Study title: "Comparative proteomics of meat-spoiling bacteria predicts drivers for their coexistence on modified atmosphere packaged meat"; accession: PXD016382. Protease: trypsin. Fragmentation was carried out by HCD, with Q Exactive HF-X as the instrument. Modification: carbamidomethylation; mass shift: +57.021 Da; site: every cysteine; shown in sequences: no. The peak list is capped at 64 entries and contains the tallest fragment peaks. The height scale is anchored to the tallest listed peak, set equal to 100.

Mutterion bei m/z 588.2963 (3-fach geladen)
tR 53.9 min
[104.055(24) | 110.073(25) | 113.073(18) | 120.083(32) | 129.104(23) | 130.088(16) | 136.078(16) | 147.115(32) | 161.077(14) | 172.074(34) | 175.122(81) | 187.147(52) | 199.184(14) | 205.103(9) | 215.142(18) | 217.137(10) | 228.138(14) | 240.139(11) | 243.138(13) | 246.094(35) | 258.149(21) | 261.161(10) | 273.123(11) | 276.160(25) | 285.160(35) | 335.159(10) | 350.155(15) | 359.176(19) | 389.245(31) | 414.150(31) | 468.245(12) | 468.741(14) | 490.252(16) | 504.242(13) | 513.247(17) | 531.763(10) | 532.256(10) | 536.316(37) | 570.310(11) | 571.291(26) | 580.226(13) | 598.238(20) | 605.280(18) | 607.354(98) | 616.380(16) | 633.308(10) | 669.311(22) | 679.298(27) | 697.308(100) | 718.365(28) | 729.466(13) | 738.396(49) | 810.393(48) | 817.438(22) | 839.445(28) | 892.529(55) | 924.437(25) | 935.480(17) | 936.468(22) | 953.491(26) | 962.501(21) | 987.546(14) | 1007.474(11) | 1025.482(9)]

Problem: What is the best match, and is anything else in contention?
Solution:
1. M[+15.9949]EHPSVLNTMAFLEK (0.99)

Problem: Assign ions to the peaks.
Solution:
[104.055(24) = imm(M) | 110.073(25) = imm(H) | 113.073(18) = unknown | 120.083(32) = imm(F) | 129.104(23) = y1-H2O | 130.088(16) = y1-NH3 | 136.078(16) = unknown | 147.115(32) = y1 | 161.077(14) = unknown | 172.074(34) = unknown | 175.122(81) = unknown | 187.147(52) = unknown | 199.184(14) = unknown | 205.103(9) = unknown | 215.142(18) = internal LE-CO | 217.137(10) = unknown | 228.138(14) = internal LN | 240.139(11) = unknown | 243.138(13) = internal LE | 246.094(35) = unknown | 258.149(21) = y2-H2O | 261.161(10) = internal FL | 273.123(11) = unknown | 276.160(25) = y2 | 285.160(35) = unknown | 335.159(10) = unknown | 350.155(15) = unknown | 359.176(19) = unknown | 389.245(31) = y3 | 414.150(31) = b3 | 468.245(12) = y8-H2O(2+) | 468.741(14) = unknown | 490.252(16) = unknown | 504.242(13) = b9-H2O(2+) | 513.247(17) = b9(2+) | 531.763(10) = unknown | 532.256(10) = unknown | 536.316(37) = y4 | 570.310(11) = unknown | 571.291(26) = unknown | 580.226(13) = b5-H2O | 598.238(20) = b5 | 605.280(18) = b11-H2O(2+) | 607.354(98) = y5 | 616.380(16) = unknown | 633.308(10) = b6-CH4SO | 669.311(22) = a6 | 679.298(27) = b6-H2O | 697.308(100) = b6 | 718.365(28) = unknown | 729.466(13) = unknown | 738.396(49) = y6 | 810.393(48) = b7 | 817.438(22) = unknown | 839.445(28) = y7 | 892.529(55) = unknown | 924.437(25) = b8 | 935.480(17) = y8-H2O | 936.468(22) = y8-NH3 | 953.491(26) = y8 | 962.501(21) = unknown | 987.546(14) = unknown | 1007.474(11) = b9-H2O | 1025.482(9) = b9]

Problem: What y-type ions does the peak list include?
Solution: y1, y2, y3, y4, y5, y6, y7 and y8.

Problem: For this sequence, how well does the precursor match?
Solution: The deviation from the calculated m/z of 588.2883 is +13.7 ppm.

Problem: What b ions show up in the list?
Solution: b3, b5, b6, b7, b8 and b9.